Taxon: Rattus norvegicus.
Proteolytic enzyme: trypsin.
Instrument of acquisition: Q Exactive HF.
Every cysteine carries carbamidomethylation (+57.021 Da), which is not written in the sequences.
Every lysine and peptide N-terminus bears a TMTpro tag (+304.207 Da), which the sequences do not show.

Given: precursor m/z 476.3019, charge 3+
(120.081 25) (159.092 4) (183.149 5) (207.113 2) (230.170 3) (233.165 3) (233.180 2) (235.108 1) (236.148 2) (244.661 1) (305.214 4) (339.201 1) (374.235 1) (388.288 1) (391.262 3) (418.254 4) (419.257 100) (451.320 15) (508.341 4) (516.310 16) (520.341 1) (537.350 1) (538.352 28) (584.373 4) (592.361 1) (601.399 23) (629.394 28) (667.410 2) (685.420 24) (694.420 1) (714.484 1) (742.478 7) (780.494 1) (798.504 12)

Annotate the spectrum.
451.320 -> y1, 538.352 -> y2, 685.420 -> y3, 798.504 -> y4, 419.257 -> b1, 516.310 -> b2, 629.394 -> b3, 742.478 -> b4, 520.341 -> y2-18, 667.410 -> y3-18, 780.494 -> y4-18, 391.262 -> a1, 601.399 -> a3, 714.484 -> a4, 207.113 -> int FS-28, 235.108 -> int FS, 120.081 -> imm F, 305.214 -> cleaved tag

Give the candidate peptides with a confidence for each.
1. NPIIFSK, probability 0.99

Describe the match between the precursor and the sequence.
Expected m/z 476.3020; deviation -0.1 ppm.